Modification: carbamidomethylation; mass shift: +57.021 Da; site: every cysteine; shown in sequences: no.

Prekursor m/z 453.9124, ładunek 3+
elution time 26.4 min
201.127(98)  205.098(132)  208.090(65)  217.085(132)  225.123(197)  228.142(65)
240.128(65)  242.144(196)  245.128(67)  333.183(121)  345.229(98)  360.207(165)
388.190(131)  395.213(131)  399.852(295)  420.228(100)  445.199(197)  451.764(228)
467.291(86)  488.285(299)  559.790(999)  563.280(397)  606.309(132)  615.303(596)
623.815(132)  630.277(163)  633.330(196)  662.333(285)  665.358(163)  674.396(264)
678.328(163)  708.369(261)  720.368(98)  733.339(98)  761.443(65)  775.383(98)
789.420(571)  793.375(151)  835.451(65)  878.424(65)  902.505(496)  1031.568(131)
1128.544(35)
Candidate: LQSEIDSVKGQR (prob. 0.99)
Modified residues: none
Elemental formula: C56H98N18O21
Precursor mass error: -0.0 ppm
Bonds covered: 7 of 11
Residues the ladder does not order: S7-V8, K9-R12
Peak identities:
mz,ion
225.123,b2-NH3
395.213,y7++
451.764,y8++
488.285,y4
559.790,y10++
615.303,y11-NH3++
623.815,y11++
674.396,y6
789.420,y7
902.505,y8
1031.568,y9

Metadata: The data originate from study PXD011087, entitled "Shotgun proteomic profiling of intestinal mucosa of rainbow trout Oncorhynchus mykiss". In terms of species, the sample is from Oncorhynchus mykiss. Conditions of this sample: material: posterior intestinal mucosa; treatment: mock exposure (sterile tryptic soya broth); time: 3 days post exposure; extract: FASP tryptic digest. enzyme=trypsin. The instrument was TripleTOF 5600.